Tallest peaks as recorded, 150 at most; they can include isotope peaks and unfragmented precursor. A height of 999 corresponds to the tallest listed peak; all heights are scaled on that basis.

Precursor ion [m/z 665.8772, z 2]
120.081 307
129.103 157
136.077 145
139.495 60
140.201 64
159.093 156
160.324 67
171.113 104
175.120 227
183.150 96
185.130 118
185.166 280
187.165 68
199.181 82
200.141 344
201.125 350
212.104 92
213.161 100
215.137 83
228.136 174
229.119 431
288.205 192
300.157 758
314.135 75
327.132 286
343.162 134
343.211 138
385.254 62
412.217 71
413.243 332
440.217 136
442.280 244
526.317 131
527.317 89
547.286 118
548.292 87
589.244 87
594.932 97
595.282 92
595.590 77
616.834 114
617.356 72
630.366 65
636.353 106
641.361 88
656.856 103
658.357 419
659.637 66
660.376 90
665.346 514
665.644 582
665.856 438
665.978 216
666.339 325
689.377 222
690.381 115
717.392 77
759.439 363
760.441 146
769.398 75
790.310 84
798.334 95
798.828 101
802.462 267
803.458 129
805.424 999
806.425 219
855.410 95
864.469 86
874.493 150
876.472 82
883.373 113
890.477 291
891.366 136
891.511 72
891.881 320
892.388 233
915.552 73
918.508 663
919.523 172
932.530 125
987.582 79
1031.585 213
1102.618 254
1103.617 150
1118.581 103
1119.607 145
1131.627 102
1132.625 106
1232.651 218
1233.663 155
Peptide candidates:
1) DIALIFSEVPAR (0.99)
PTMs: none
Formula: C61H99N15O18
Monoisotopic mass: 1329.7293 Da
Precursor error: +8.0 ppm
Explained intensity: 32%
Cleavages seen: 8 of 11
Measured neutral mass: 1329.740 Da
Fragment ions: y1 at 175.120; y3 at 343.211; y4 at 442.280; y6 at 658.357; y7 at 805.424; y8 at 918.508; y9 at 1031.585; b2 at 229.119; b3 at 300.157; b4 at 413.243; a2 at 201.125; int IA at 185.130; imm F at 120.081; y7 iso1 at 806.425

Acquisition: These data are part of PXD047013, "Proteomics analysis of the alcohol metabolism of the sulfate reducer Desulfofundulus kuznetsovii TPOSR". The specimen is from Desulfofundulus sp. TPOSR. Sample conditions: strain: TPOSR (DSM 110707); genome: GCF_011393055.1; material: cells; treatment: lactate (20 mM) as electron donor; time: mid-exponential phase. Protease for the digest: trypsin. The fragmentation method was HCD, and the measurements were made on Orbitrap Exploris 480.